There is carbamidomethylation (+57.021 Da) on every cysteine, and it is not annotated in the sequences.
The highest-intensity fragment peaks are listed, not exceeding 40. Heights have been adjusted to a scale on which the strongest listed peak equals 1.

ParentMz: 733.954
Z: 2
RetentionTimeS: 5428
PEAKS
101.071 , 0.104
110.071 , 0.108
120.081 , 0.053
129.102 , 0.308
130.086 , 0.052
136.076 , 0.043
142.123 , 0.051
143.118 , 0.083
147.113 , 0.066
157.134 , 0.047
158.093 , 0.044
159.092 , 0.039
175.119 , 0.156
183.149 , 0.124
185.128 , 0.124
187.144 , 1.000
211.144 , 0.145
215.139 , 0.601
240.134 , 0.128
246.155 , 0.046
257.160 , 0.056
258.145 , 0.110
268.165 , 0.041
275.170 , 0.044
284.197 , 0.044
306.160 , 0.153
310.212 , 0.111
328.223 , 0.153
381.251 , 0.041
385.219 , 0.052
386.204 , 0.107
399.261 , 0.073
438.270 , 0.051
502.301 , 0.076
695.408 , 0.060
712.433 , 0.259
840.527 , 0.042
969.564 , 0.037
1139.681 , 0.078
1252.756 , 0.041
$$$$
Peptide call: TILAVEKPLVQQK
Chance of being right: 99%
Modifications: none
Formula: C67H119N17O19
Theoretical neutral mass: 1465.8868 Da
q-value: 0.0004
Measured neutral mass: 1465.893 Da
Fragment matches: 101.071 imm(Q), 129.102 y1-H2O, 130.086 y1-NH3, 147.113 y1, 157.134 int. LA-CO, 183.149 int. PL-CO, 185.128 int. LA, 187.144 a2, 211.144 int. PL, 215.139 b2, 257.160 y2-H2O, 258.145 y2-NH3, 275.170 y2, 284.197 int. LAV, 310.212 b3-H2O, 328.223 b3, 381.251 b4-H2O, 385.219 y3-H2O, 386.204 y3-NH3, 399.261 b4, 438.270 int. PLVQ, 502.301 y4, 695.408 y6-NH3, 712.433 y6, 840.527 y7, 969.564 y8, 1139.681 y10, 1252.756 y11

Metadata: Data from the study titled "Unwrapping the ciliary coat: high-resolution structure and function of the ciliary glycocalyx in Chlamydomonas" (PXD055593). Species of origin: Chlamydomonas reinhardtii. Conditions of this sample: strain: M32; genotype: wild type; material: isolated cilia. Digestion was done with trypsin. Mass spectrometer: Q Exactive HF. Fragmentation method: HCD.